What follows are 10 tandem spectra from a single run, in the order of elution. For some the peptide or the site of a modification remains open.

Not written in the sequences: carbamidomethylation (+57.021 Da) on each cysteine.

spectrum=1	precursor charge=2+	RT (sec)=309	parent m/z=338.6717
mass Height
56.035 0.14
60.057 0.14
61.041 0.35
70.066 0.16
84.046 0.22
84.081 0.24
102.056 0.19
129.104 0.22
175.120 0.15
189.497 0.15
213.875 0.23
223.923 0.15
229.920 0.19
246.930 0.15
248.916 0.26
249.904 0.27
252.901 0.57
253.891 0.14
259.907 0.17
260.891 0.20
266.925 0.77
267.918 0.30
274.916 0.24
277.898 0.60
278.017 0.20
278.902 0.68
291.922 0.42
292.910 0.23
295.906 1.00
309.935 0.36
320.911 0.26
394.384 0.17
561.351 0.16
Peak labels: 84.08 immonium K-NH3
Assignment: KAASDAN
Confidence in the match: uncertain, 60%
Precursor neutral mass: 675.329 Da

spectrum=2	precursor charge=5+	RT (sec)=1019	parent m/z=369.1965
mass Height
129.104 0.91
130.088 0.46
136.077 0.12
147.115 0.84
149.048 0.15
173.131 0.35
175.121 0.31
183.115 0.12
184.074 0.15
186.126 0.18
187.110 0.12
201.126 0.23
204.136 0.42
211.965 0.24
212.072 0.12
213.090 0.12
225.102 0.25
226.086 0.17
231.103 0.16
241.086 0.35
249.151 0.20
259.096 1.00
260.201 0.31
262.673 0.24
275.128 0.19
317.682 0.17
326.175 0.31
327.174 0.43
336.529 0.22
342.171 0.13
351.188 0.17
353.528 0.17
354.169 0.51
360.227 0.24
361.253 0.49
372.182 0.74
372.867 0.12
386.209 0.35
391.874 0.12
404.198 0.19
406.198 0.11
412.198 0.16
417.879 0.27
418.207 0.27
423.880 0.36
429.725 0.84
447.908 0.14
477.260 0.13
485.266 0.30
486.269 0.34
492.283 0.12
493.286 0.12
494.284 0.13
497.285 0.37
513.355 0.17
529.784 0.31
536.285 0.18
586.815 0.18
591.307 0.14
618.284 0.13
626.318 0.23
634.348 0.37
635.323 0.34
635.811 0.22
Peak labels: 147.12 y(1), 204.14 y(2), 360.23 y(4), 497.29 y(5), 249.15 y(5)(2+), 634.35 y(6), 317.68 y(6)(2+), 386.21 y(7)(2+), 429.73 y(8)(2+), 486.27 y(9)(2+), 529.78 y(10)(2+), 353.53 y(10)(3+), 259.10 b(2), 372.18 b(3), 485.27 b(4), 129.10 y(1)-H2O, 130.09 y(1)-NH3, 186.13 y(2)-H2O, 187.11 y(2)-NH3, 477.26 y(9)-H2O(2+), 635.32 y(13)-NH3(2+), 241.09 b(2)-H2O, 354.17 b(3)-H2O, 231.10 a(2), 173.13 int(SL-CO), 183.12 int(SL-H2O), 201.13 int(SL), 225.10 int(SH), 275.13 int(HH)
Assignment: EEILANGGSLSHHHGVGK
Confidence in the match: secure, 99%
Mass error: +15.2 ppm | Matched intensity: 61% | Bonds covered: 12 of 17 | Precursor neutral mass: 1840.946 Da

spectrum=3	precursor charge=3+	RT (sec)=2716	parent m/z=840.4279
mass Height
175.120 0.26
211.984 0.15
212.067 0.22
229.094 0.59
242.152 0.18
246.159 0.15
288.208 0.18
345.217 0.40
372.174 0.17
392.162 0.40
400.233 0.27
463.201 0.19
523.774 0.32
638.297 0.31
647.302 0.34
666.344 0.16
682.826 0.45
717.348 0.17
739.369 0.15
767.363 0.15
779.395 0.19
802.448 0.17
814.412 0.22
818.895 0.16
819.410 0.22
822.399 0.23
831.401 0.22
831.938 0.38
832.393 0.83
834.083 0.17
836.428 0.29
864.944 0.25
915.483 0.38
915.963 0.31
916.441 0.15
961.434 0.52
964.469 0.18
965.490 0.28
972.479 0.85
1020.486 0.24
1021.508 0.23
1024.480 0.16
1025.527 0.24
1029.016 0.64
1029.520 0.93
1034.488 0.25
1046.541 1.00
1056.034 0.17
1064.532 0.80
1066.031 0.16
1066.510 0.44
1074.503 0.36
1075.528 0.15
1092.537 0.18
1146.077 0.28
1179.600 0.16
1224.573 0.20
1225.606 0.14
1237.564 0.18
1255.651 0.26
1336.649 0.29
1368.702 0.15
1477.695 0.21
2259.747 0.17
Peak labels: 175.12 y(1), 814.41 y(13)(2+), 864.94 y(14)(2+), 972.48 y(16)(2+), 1029.02 y(17)(2+), 1064.53 y(18)(2+), 1146.08 y(19)(2+), 229.09 b(2), 392.16 b(3), 463.20 b(4), 1056.03 y(18)-NH3(2+), 212.07 b(2)-NH3, 1029.52 y(17)(2+)+i
Assignment: NNYALNTTATYAEPYRPIQYR
Confidence in the match: probable, 90%
Mass error: +15.0 ppm | Matched intensity: 30% | Bonds covered: 7 of 20 | Precursor neutral mass: 2518.262 Da

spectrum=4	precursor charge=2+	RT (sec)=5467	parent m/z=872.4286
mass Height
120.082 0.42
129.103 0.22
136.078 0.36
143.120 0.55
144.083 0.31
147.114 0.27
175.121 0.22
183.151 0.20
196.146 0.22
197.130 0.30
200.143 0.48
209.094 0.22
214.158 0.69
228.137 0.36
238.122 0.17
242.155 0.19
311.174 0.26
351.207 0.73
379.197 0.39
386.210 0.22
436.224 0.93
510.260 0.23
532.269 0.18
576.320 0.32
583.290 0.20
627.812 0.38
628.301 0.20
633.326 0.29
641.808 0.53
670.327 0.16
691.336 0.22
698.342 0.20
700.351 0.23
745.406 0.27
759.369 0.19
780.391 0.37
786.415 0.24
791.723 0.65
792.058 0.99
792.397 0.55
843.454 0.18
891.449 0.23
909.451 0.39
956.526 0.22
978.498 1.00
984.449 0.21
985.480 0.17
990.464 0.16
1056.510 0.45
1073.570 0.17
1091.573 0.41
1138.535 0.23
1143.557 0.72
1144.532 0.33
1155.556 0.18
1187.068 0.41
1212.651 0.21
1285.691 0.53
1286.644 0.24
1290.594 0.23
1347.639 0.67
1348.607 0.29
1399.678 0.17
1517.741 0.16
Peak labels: 147.11 y(1), 532.27 y(4), 633.33 y(5), 780.39 y(6), 909.45 y(7), 1056.51 y(8), 1143.56 y(9), 1290.59 y(10), 1347.64 y(11), 1517.74 y(13), 759.37 y(13)(2+), 129.10 y(1)-H2O, 386.21 y(3)-NH3, 209.09 b(2)-H2O, 379.20 b(4)-H2O, 436.22 b(5)-H2O, 583.29 b(6)-H2O, 670.33 b(7)-H2O, 228.14 int(GLG), 120.08 immonium F
Assignment: EPGLGFSFEFTEQQK
Confidence in the match: secure, 99%
Mass error: +15.7 ppm | Matched intensity: 32% | Bonds covered: 10 of 14 | Precursor neutral mass: 1742.843 Da

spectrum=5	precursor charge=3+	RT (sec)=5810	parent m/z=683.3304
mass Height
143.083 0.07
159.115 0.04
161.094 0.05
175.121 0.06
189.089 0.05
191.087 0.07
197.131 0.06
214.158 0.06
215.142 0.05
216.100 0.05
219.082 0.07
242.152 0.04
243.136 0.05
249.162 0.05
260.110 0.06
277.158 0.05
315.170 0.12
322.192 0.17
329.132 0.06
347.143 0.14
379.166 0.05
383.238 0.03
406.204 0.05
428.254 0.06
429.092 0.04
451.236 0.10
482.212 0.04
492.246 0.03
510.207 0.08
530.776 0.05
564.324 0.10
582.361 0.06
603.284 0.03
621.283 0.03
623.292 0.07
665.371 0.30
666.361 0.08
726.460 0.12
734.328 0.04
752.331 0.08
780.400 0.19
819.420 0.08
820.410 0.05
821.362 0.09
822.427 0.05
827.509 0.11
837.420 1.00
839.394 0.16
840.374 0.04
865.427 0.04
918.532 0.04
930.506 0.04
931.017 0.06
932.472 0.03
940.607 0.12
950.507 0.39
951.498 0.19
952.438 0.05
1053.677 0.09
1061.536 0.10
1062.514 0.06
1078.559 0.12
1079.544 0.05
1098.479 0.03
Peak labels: 175.12 y(1), 322.19 y(2), 451.24 y(3), 564.32 y(4), 665.37 y(5), 780.40 y(6), 837.42 y(7), 950.51 y(8), 1078.56 y(9), 219.08 b(2), 347.14 b(3), 510.21 b(4), 623.29 b(5), 752.33 b(6), 1098.48 b(9), 819.42 y(7)-H2O, 1061.54 y(9)-NH3, 530.78 y(9)-H2O(2+), 329.13 b(3)-H2O, 734.33 b(6)-H2O, 821.36 b(7)-H2O, 191.09 a(2), 482.21 a(4), 197.13 int(TI-H2O), 214.16 int(QI-CO), 215.14 int(TI), 216.10 int(SQ), 242.15 int(QI), 243.14 int(LE), 249.16 int(YL-CO), 260.11 int(MQ), 277.16 int(YL), 379.17 int(SQY), 406.20 int(YLE)
Assignment: MSQYLESMQIGDTIEFR
Confidence in the match: secure, 99%
Mass error: +14.8 ppm | Matched intensity: 67% | Bonds covered: 14 of 16 | Precursor neutral mass: 2046.969 Da

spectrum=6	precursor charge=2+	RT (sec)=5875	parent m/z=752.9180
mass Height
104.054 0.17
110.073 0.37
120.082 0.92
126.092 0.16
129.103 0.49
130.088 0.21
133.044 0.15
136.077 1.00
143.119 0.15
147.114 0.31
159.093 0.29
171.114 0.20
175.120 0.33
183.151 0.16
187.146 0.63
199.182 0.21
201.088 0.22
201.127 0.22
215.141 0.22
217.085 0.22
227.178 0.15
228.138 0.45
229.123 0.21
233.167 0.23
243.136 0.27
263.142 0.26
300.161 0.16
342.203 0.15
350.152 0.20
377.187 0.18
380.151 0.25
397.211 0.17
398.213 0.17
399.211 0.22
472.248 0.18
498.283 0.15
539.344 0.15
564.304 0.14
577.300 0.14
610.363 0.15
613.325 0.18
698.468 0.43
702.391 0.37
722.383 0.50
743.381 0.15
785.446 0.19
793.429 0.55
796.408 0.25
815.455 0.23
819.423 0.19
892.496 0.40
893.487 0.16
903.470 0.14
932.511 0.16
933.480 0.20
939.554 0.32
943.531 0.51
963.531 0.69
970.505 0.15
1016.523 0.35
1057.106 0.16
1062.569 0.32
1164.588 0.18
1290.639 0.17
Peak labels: 175.12 y(1), 564.30 y(4), 722.38 y(6), 793.43 y(7), 397.21 y(7)(2+), 892.50 y(8), 963.53 y(9), 201.09 b(2), 613.33 b(6), 228.14 int(VAG), 342.20 int(LEV), 120.08 immonium F
Assignment: EALEVAVAGTELFR
Confidence in the match: secure, 99%
Mass error: +18.7 ppm | Matched intensity: 27% | Bonds covered: 7 of 13 | Precursor neutral mass: 1503.821 Da

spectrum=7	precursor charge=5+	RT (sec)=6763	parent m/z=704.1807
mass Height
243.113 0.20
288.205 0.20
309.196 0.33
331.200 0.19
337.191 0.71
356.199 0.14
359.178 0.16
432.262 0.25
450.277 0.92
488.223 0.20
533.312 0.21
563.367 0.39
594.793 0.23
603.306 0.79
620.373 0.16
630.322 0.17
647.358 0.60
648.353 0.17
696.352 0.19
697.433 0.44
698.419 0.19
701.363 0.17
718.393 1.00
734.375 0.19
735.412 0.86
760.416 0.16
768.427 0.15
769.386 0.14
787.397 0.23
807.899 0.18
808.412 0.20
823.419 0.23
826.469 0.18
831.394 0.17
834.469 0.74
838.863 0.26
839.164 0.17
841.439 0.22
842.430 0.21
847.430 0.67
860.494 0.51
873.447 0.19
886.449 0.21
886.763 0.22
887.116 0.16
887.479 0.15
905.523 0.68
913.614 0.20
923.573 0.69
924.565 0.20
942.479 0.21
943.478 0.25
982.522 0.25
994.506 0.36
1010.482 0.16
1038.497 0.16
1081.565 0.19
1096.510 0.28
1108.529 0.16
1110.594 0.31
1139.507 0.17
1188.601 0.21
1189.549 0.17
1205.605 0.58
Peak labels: 769.39 y(6), 787.40 y(13)(2+), 873.45 y(15)(2+), 1081.57 y(19)(2+), 886.45 y(24)(3+), 697.43 b(7), 860.49 b(8), 718.39 b(14)-NH3(2+)
Assignment: KVDIAGIYPPVTTPFTATAEVDYGKLEENLHK
Confidence in the match: uncertain, 60%
Precursor neutral mass: 3515.867 Da

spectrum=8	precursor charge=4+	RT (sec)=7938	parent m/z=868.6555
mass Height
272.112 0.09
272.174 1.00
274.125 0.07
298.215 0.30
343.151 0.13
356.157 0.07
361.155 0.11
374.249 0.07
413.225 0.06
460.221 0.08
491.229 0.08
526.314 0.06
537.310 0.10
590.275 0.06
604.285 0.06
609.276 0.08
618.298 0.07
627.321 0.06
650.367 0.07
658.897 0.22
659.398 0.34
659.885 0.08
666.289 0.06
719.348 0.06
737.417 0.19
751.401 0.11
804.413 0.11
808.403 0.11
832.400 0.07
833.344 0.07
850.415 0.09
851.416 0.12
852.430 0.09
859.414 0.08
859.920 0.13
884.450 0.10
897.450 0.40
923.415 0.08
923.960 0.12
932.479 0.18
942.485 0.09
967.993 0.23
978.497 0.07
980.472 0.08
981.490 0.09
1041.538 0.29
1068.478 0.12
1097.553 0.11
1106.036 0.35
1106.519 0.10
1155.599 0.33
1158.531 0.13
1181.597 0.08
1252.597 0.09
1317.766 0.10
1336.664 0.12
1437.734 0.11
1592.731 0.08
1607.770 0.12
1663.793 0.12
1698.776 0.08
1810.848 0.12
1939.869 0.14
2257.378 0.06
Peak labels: 537.31 y(4), 737.42 y(6), 897.45 y(7), 980.47 y(17)(2+), 361.16 b(3), 460.22 b(4)
Assignment: SSWVMTCAYAPSGNYVACGGLDNICSIYNLK
Confidence in the match: uncertain, 60%
Precursor neutral mass: 3470.593 Da

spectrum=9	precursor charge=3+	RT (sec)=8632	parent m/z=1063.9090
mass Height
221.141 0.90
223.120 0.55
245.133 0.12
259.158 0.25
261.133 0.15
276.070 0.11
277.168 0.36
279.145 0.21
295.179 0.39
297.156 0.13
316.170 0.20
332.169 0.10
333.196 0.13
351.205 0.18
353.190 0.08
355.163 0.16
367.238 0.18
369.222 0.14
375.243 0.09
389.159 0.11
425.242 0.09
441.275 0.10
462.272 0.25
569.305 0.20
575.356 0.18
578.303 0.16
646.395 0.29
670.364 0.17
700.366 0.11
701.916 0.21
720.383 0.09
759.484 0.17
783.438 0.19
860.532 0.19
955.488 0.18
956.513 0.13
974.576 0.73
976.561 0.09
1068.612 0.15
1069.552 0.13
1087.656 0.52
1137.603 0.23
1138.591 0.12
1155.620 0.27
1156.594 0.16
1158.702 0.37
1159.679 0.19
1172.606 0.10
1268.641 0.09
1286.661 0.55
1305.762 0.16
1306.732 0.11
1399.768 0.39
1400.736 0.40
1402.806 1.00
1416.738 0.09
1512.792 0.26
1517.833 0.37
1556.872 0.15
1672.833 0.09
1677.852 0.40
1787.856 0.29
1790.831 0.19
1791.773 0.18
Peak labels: 375.24 y(3), 462.27 y(4), 575.36 y(5), 646.40 y(6), 759.48 y(7), 860.53 y(8), 974.58 y(9), 1087.66 y(10), 1158.70 y(11), 1305.76 y(12), 1402.81 y(13), 701.92 y(13)(2+), 1517.83 y(14), 1677.85 y(15), 670.36 b(6), 783.44 b(7), 955.49 b(9), 1155.62 b(11), 578.30 b(11)(2+), 1286.66 b(12), 700.37 b(13)(2+), 1512.79 b(14), 1672.83 b(15), 1787.86 b(16), 223.12 y(4)-NH3(2+), 297.16 b(3)-NH3, 1137.60 b(11)-H2O, 1138.59 b(11)-NH3, 569.31 b(11)-H2O(2+), 1268.64 b(12)-H2O, 1156.59 b(21)-H2O(2+), 245.13 int(MI), 276.07 int(CD), 316.17 int(PFA), 332.17 int(LSM)
Assignment: KGQEQVLGDLSMILCDPFAINTLALSTVR
Confidence in the match: secure, 99%
Mass error: +15.0 ppm | Matched intensity: 61% | Bonds covered: 19 of 28 | Precursor neutral mass: 3188.705 Da

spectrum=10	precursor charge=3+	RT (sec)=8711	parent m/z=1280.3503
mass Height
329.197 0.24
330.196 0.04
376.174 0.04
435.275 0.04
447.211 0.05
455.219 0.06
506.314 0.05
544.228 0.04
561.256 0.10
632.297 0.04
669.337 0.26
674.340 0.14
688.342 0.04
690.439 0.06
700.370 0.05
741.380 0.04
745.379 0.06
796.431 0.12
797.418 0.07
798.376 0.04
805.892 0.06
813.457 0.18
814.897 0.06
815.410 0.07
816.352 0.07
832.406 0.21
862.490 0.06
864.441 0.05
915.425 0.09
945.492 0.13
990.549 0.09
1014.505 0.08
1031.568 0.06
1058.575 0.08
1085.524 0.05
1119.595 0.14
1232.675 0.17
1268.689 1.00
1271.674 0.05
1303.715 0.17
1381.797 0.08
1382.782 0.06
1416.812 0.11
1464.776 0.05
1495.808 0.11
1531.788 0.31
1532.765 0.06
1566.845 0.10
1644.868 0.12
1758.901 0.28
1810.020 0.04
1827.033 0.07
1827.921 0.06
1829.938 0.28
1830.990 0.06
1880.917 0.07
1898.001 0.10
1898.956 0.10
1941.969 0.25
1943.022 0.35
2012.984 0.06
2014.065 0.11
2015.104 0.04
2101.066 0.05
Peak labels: 329.20 y(3), 669.34 y(6), 832.41 y(7), 945.49 y(8), 1058.58 y(9), 1381.80 y(12), 700.37 b(6), 813.46 b(7), 814.90 b(14)(2+), 864.44 b(15)(2+), 1898.00 b(17), 796.43 b(7)-NH3, 741.38 b(13)-H2O(2+), 805.89 b(14)-H2O(2+), 1495.81 b(27)-NH3(2+), 376.17 int(PFM), 447.21 int(APFM), 455.22 int(PELD), 561.26 int(PFMAN), 674.34 int(PFMANI)
Assignment: QLESNKIPELDMTEVVAPFMANIPLLLYPQDGPR
Confidence in the match: probable, 90%
Mass error: +15.8 ppm | Matched intensity: 29% | Bonds covered: 11 of 33 | Precursor neutral mass: 3838.029 Da

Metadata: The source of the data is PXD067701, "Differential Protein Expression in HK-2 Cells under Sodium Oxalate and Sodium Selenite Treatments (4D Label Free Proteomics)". The biological material was derived from Homo sapiens. Experimental condition: strain: HK-2; material: cells. The protease here was trypsin. The instrument in this experiment was Q Exactive; ions were fragmented by HCD.